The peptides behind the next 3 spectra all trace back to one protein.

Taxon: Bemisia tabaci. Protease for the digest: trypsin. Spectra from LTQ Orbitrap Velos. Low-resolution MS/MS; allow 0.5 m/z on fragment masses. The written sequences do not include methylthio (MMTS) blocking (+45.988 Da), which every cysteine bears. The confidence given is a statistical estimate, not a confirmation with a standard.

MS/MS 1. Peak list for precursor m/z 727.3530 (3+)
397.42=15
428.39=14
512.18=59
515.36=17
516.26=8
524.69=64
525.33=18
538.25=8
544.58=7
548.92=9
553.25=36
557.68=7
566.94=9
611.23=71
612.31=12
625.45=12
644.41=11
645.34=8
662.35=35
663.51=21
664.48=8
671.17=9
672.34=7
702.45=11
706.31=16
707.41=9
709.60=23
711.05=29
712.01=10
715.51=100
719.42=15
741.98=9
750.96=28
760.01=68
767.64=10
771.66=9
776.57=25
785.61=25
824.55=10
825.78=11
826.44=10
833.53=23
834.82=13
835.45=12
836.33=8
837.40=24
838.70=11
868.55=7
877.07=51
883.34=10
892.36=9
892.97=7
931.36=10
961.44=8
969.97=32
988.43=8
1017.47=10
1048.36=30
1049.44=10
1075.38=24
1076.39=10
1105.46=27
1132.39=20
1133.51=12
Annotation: {"b3": 428.39, "y4": 512.18, "b4": 515.36, "b4 iso1": 516.26, "y9++": 524.69, "b10++": 538.25, "y10++": 553.25, "b11-H2O++": 557.68, "b11++": 566.94, "y5": 611.23, "y5 iso1": 612.31, "y12++": 625.45, "b5-H2O": 644.41, "b5": 662.35, "y6-H2O": 706.31, "y6-H2O iso1": 707.41, "b6": 719.42, "y15++": 760.01, "b15-H2O++": 776.57, "b15++": 785.61, "y16++": 833.53, "b16++": 834.82, "y7": 837.40, "y17++": 877.07, "b17++": 892.36, "b8": 931.36, "y18++": 969.97, "b9": 988.43, "b19++ or y19-H2O++": 1017.47, "y9": 1048.36, "y9 iso1": 1049.44, "b10": 1075.38, "b10 iso1": 1076.39, "y10": 1105.46, "b11": 1132.39, "b11 iso1": 1133.51}
Candidate: KIWSFGPDGSGPNLLVDCTK
Chance of being right: 99%

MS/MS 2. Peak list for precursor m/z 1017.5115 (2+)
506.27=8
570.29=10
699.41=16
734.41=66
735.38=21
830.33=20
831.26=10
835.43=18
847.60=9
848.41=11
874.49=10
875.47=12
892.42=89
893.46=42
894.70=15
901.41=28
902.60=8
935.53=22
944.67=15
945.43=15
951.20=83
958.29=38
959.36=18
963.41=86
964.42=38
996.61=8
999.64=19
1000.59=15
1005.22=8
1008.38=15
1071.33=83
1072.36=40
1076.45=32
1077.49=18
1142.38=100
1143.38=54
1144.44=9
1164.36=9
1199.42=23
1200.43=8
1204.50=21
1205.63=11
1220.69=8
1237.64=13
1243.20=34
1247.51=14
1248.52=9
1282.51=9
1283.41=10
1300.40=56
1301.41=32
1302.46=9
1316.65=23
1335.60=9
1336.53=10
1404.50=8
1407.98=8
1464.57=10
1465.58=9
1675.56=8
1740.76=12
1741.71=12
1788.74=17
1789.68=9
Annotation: {"y4": 506.27, "b5": 570.29, "y6": 734.41, "y6 iso1": 735.38, "b7": 830.33, "b7 iso1": 831.26, "y7": 835.43, "y8": 892.42, "y8 iso1": 893.46, "b8": 958.29, "b8 iso1": 959.36, "y9": 963.41, "y9 iso1": 964.42, "prec-H2O++": 1008.38, "b9": 1071.33, "b9 iso1": 1072.36, "y10": 1076.45, "y10 iso1": 1077.49, "b10": 1142.38, "b10 iso1": 1143.38, "b11": 1199.42, "b11 iso1": 1200.43, "y11": 1204.50, "y11 iso1": 1205.63, "b12-H2O": 1282.51, "b12-NH3": 1283.41, "b12": 1300.40, "b12 iso1": 1301.41, "y12": 1335.60, "y13": 1464.57, "y13 iso1": 1465.58, "b15": 1675.56, "y15": 1740.76, "y15 iso1": 1741.71, "b16": 1788.74, "b16 iso1": 1789.68}
Candidate: GHVFEEMQIAGTPMFIVK
Chance of being right: 99%

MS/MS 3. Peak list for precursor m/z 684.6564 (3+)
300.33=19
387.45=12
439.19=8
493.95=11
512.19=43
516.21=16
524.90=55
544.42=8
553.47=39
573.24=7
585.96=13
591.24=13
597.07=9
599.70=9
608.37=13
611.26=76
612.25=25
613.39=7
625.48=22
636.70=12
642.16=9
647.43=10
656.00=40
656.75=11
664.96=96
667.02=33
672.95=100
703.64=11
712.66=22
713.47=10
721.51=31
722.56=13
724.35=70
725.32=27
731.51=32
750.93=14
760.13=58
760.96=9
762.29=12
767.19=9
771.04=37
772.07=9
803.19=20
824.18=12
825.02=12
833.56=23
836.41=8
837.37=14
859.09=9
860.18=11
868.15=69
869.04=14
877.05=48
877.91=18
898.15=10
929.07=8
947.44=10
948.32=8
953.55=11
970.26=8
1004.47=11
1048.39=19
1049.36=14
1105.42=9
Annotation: {"b2": 300.33, "y4": 512.19, "y9++": 524.90, "y10-H2O++": 544.42, "y10++": 553.47, "b5-H2O": 573.24, "b5": 591.24, "y11++": 597.07, "b12++": 608.37, "y5": 611.26, "y5 iso1": 612.25, "y12++": 625.48, "b13-H2O++": 656.00, "b13++": 664.96, "b14++": 721.51, "y6": 724.35, "y6 iso1": 725.32, "y14++": 731.51, "y15++": 760.13, "b15++": 771.04, "b7": 803.19, "y16++": 833.56, "y7": 837.37, "y17++": 877.05, "b9": 947.44, "b18++": 953.55, "y18++": 970.26, "b10": 1004.47, "y9": 1048.39, "y9 iso1": 1049.36, "y10": 1105.42}
Candidate: IWSFGPDGSGPNLLVDCTK
Chance of being right: 99%

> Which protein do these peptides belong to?
Elongation factor 2 (BEMITA_LOCUS321, A0A7S5LK64).

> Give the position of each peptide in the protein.
KIWSFGPDGSGPNLLVDCTK (634-653), IWSFGPDGSGPNLLVDCTK (635-653), GHVFEEMQIAGTPMFIVK (754-771).

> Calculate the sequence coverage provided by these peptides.
Residue count: 38 covered of 844 total (5%).